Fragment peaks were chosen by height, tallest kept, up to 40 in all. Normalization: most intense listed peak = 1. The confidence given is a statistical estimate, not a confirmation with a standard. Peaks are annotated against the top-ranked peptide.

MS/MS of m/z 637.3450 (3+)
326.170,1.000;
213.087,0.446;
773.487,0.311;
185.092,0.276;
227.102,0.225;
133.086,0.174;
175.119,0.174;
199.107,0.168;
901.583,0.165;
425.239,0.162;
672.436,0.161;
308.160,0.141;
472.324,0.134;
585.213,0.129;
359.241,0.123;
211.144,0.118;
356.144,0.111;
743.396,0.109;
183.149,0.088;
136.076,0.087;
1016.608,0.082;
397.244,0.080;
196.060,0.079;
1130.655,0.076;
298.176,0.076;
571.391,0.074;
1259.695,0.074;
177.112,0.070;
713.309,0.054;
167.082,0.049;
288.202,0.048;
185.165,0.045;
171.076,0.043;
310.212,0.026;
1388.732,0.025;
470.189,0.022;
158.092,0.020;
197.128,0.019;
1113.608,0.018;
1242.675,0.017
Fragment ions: 158.092 y1-NH3, 175.119 y1, 183.149 int. PL-CO, 185.092 a2, 197.128 int. VP, 199.107 int. PE-CO, 211.144 int. PL, 213.087 b2, 227.102 int. PE, 288.202 y2, 298.176 a3, 308.160 b3-H2O, 310.212 int. PLV, 326.170 b3, 356.144 int. PEE, 359.241 y3, 397.244 a4, 425.239 b4, 470.189 int. PEEN, 472.324 y4, 571.391 y5, 585.213 int. PEEND, 672.436 y6, 713.309 int. PEENDK, 743.396 y13 2+, 773.487 y7, 901.583 y8, 1016.608 y9, 1130.655 y10, 1242.675 y11-NH3, 1259.695 y11, 1388.732 y12
Likeliest peptide: DPLVPEENDKTTVIALR (very strong, 99%)
Calculated mass: 1909.0157 Da
Matched intensity: 89%
Protein: DNA-directed RNA polymerase subunit omega (rpoZ, P0A802)
Protein positions: 36-52
Species: Escherichia coli
Precursor neutral mass: 1909.013 Da
Order not fixed by the main ion series: D1-P2

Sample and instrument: The sample was obtained from Escherichia coli. Experimental condition: run type: fraction series; material: cells; pool: peptides of all growth temperatures (37°C and 42°C); extract: high pH reversed-phase peptide fraction. Digestion of the proteins employed trypsin. Recorded on Q Exactive.